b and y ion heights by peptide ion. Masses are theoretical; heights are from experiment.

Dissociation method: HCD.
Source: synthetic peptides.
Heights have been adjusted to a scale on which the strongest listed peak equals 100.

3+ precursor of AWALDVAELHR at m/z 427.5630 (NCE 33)
<peaks>
175.119: 25 y1
213.135: 2 y3++
258.124: 50 b2
277.656: 2 y4++
312.178: 19 y2
313.174: 10 y5++
329.161: 6 b3
362.709: 9 y6++
420.222: 9 y7++
425.262: 32 y3
476.764: 8 y8++
512.283: 6 y9++
554.305: 44 y4
557.272: 1 b5
605.322: 1 y10++
625.342: 100 y5
656.340: 1 b6
724.410: 40 y6
839.437: 86 y7
952.521: 8 y8
1023.558: 3 y9
</peaks>

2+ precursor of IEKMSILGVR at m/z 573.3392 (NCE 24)
<peaks>
175.119: 7 y1
243.134: 35 b2
331.209: 10 y3
371.229: 9 b3
444.293: 11 y4
452.276: 100 y8++
502.269: 14 b4
516.797: 28 y9++
557.377: 4 y5
644.409: 42 y6
775.449: 56 y7
815.470: 4 b7
903.544: 32 y8
</peaks>

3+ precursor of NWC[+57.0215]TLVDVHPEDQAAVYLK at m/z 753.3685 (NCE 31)
<peaks>
147.113: 29 y1
260.197: 26 y2
301.130: 44 b2
423.260: 28 y3
461.160: 23 b3
522.329: 10 y4
567.295: 21 y10++
593.366: 5 y5
635.825: 26 y11++
685.359: 23 y12++
742.873: 22 y13++
792.407: 33 y14++
848.949: 23 y15++
899.473: 44 y16++
907.488: 8 y8
979.488: 56 y17++
1036.531: 7 y9
1133.584: 100 y10
1270.643: 23 y11
1369.711: 3 y12
1484.738: 7 y13
</peaks>

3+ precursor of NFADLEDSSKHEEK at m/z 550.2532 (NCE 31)
<peaks>
147.113: 18 y1
262.119: 21 b2
276.155: 13 y2
333.156: 12 b3
405.198: 6 y3
422.712: 8 y7++
448.183: 2 b4
480.225: 11 y8++
542.257: 14 y4
544.746: 20 y9++
601.288: 39 y10++
658.802: 95 y11++
670.352: 4 y5
694.320: 100 y12++
757.384: 6 y6
767.855: 19 y13++
844.416: 8 y7
959.443: 14 y8
1088.485: 7 y9
1201.570: 2 y10
</peaks>

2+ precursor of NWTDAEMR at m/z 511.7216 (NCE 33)
<peaks>
175.119: 11 y1
301.130: 11 b2
306.159: 23 y2
402.177: 1 b3
435.202: 5 y3
506.239: 34 y4
621.266: 37 y5
722.314: 100 y6
908.393: 4 y7
</peaks>

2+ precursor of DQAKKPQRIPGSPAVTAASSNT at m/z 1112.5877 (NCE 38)
<peaks>
234.108: 7 y2
244.093: 100 b2
315.130: 42 b3
321.140: 4 y3
408.173: 3 y4
443.225: 3 b4
571.320: 19 b5
610.349: 3 b11++
653.865: 6 b12++
737.910: 25 b14++
787.444: 24 b15++
837.968: 14 b16++
873.487: 18 b17++
909.005: 13 b18++
952.521: 18 b19++
952.532: 18 b8
1065.616: 14 b9
1219.691: 6 b11
1306.723: 6 b12
1653.855: 3 y17
</peaks>

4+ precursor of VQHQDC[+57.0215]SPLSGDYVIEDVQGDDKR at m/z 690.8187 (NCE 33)
<peaks>
175.119: 25 y1
228.134: 11 b2
295.648: 2 y5++
303.214: 100 y2
304.643: 11 b5++
359.678: 3 y6++
365.193: 20 b3
384.658: 9 b6++
409.212: 9 y7++
418.241: 22 y3
428.174: 17 b7++
466.725: 8 y8++
476.701: 18 b8++
493.252: 13 b4
531.247: 18 y9++
533.268: 8 y4
576.759: 6 b10++
587.789: 42 y10++
590.289: 54 y5
608.279: 28 b5
635.978: 21 y17+++
637.323: 22 y11++
662.783: 5 b12++
718.348: 52 y6
718.854: 17 y12++
768.309: 14 b6
776.368: 12 y13++
804.879: 29 y14++
817.416: 37 y7
848.395: 64 y15++
850.391: 3 b15++
855.341: 60 b7
904.937: 18 y16++
932.443: 39 y8
953.463: 30 y17++
1061.486: 61 y9
1065.478: 6 b9
1174.570: 57 y10
1273.638: 16 y11
1436.702: 5 y12
1695.782: 3 y15
</peaks>

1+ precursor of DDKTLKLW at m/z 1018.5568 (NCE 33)
<peaks>
205.097: 8 y1
231.061: 4 b2
318.181: 19 y2
359.156: 52 b3
446.276: 66 y3
460.204: 100 b4
559.360: 16 y4
573.288: 93 b5
660.408: 7 y5
701.383: 50 b6
788.503: 15 y6
814.467: 100 b7
903.530: 4 y7
</peaks>

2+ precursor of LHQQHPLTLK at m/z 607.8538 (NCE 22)
<peaks>
147.113: 8 y1
251.150: 100 b2
260.197: 9 y2
361.245: 13 y3
379.209: 23 b3
427.735: 2 b7++
478.259: 7 b8++
482.782: 11 y8++
507.267: 14 b4
534.801: 15 b9++
551.312: 66 y9++
571.381: 45 y5
644.326: 34 b5
708.440: 21 y6
836.499: 23 y7
854.463: 10 b7
955.511: 5 b8
964.557: 92 y8
1068.595: 8 b9
</peaks>

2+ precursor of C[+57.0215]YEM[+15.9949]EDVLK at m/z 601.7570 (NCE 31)
<peaks>
147.113: 65 y1
260.197: 45 y2
324.101: 32 b2
359.265: 22 y3
453.144: 24 b3
474.292: 19 y4
521.742: 7 y8++
600.179: 6 b4
603.335: 26 y5
729.222: 4 b5
750.370: 42 y6
844.249: 15 b6
879.413: 100 y7
943.317: 9 b7
1042.476: 22 y8
</peaks>

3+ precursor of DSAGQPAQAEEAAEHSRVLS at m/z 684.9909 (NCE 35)
<peaks>
106.050: 27 y1
110.071: 100 Imm-H
203.066: 25 b2
219.134: 7 y2
274.103: 12 b3
331.125: 24 b4
349.701: 3 y6++
459.183: 13 b5
474.303: 4 y4
485.259: 7 y9++
549.781: 3 y10++
561.336: 15 y5
614.302: 5 y11++
649.820: 11 y12++
698.394: 17 y6
713.850: 11 y13++
749.368: 12 y14++
797.895: 60 y15++
827.437: 14 y7
898.474: 18 y8
969.511: 15 y9
1098.554: 13 y10
1227.596: 10 y11
1298.634: 8 y12
</peaks>